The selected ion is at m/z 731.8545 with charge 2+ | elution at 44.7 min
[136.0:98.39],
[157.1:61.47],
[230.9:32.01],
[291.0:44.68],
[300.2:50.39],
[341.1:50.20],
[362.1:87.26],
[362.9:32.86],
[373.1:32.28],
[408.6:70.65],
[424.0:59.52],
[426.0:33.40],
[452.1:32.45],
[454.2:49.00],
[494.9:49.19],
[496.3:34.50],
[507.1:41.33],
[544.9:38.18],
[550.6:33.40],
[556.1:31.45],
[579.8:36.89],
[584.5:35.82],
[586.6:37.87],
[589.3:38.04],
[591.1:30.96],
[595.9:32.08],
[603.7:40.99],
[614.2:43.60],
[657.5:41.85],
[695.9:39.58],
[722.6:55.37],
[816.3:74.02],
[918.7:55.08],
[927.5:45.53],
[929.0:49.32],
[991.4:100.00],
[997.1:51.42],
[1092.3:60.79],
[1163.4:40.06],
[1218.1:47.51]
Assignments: 291.0 (y3), 362.1 (y4), 589.3 (y7), 991.4 (y11), 496.3 (y11(2+)), 1092.3 (y12), 1163.4 (y13), 300.2 (b3), 454.2 (b5-H2O), 157.1 (a2), 722.6 (parent-H2O(2+))
Best candidate: IADATGTDEGAVASGK 0.90
Mods: none; Matched intensity: 32%; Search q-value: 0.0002; Precursor neutral mass: 1461.694 Da

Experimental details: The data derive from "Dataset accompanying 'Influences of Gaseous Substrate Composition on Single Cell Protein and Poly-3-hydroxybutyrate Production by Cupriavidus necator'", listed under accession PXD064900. The sample originates from Cupriavidus necator H16. Sample conditions: strain: H16 (ATCC 17699); material: cell pellet; medium: defined minimal medium DSM 55 modified. Protease used: trypsin. Acquisition was done on Orbitrap Fusion Lumos. Fragment masses are of low resolution, good to about 0.5 m/z.